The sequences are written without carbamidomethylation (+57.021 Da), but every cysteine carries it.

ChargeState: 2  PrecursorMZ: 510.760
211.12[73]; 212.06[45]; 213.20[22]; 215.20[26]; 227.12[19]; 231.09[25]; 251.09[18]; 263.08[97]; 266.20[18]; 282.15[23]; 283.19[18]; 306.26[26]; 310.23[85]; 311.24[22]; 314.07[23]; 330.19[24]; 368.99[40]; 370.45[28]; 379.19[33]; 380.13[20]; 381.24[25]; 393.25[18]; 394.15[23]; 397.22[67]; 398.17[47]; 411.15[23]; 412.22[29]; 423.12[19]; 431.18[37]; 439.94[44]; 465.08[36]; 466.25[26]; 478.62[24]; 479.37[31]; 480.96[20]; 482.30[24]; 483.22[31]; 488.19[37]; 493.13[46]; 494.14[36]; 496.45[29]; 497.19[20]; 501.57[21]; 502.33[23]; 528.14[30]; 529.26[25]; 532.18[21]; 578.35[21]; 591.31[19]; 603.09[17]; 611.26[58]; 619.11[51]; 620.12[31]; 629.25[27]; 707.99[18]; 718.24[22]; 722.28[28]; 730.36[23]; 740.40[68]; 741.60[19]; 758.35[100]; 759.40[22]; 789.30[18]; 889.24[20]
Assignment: PLVSMTEML - 99%
Modifications: none | Chemical formula: C44H77N9O14S2 | Monoisotopic mass: 1019.5031 Da | Matched intensity: 33% | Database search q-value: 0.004 | Protein: Probable fructose-bisphosphate aldolase (fbaA, P13243) | Residues: 2-10 | Neutral mass: 1019.505 Da | Peptide ends: one end was not made by the enzyme | Stretches of unproven order: P1-L2, M8-L9
Fragment matches: 211.12: b(2), 263.08: y(2), 282.15: a(3), 310.23: b(3), 379.19: b(4)-H2O, 397.22: b(4), 493.13: y(4), 528.14: b(5), 611.26: b(6)-H2O, 629.25: b(6), 730.36: a(7), 758.35: b(7), 759.40: b(7)+i

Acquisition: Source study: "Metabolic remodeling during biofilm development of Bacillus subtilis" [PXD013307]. Species of origin: Bacillus subtilis subsp. subtilis NCIB 3610 = ATCC 6051 = DSM 10. The sample: strain: NCIB 3610; material: pellicle biofilm cells; time: 32 h. Digestion: trypsin. Fragmented by HCD. Fragment tolerance: 0.5 m/z.